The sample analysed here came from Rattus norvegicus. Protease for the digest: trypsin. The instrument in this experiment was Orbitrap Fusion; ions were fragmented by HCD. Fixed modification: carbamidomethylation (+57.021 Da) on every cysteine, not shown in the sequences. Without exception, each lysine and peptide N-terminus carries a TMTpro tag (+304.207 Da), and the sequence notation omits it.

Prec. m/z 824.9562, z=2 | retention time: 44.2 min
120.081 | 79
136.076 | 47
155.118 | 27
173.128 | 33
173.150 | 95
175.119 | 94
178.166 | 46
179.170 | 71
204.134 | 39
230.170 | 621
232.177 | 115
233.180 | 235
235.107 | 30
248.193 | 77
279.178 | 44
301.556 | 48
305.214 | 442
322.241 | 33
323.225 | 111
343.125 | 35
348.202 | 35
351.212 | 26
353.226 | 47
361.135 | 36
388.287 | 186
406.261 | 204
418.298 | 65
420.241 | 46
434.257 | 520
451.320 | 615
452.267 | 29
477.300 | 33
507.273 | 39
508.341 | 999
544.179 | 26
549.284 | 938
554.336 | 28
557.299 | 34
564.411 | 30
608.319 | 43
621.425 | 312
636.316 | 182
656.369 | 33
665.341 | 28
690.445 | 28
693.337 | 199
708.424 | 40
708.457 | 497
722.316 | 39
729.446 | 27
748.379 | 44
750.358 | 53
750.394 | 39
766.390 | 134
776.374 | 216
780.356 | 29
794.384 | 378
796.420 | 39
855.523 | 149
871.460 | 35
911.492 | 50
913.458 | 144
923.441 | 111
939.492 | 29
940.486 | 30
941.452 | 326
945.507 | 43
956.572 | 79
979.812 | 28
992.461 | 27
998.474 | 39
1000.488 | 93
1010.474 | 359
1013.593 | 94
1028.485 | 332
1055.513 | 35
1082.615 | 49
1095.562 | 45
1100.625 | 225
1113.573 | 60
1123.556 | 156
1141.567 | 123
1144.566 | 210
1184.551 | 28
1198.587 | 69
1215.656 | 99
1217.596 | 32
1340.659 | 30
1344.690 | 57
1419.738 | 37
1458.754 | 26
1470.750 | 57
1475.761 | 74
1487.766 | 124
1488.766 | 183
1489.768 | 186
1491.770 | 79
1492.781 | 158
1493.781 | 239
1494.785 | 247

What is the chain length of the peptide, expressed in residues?
10 residues long.

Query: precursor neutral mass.
1647.898 Da, calculated as (m/z − 1.00728) × 2.

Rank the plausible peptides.
EDSGTFSLGK, secure

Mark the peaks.
- immonium F, 120.081
- internal FS, 235.107
- whole tag, 305.214
- internal DSGT, 361.135
- a1, 406.261
- b1, 434.257
- y1, 451.320
- y2, 508.341
- b2, 549.284
- y3, 621.425
- b3, 636.316
- a4, 665.341
- y4-H2O, 690.445
- b4, 693.337
- y4, 708.457
- a5, 766.390
- b5-H2O, 776.374
- b5, 794.384
- y5, 855.523
- a6, 913.458
- b6-H2O, 923.441
- b6, 941.452
- y6, 956.572
- a7, 1000.488
- b7-H2O, 1010.474
- y7, 1013.593
- b7, 1028.485
- y8-H2O, 1082.615
- y8, 1100.625
- a8, 1113.573
- b8-H2O, 1123.556
- b8, 1141.567
- b9, 1198.587
- y9, 1215.656

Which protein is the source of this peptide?
Interferon-inducible double-stranded RNA-dependent protein kinase activator A (Prkra, Q4V8C7), residues 16 to 25.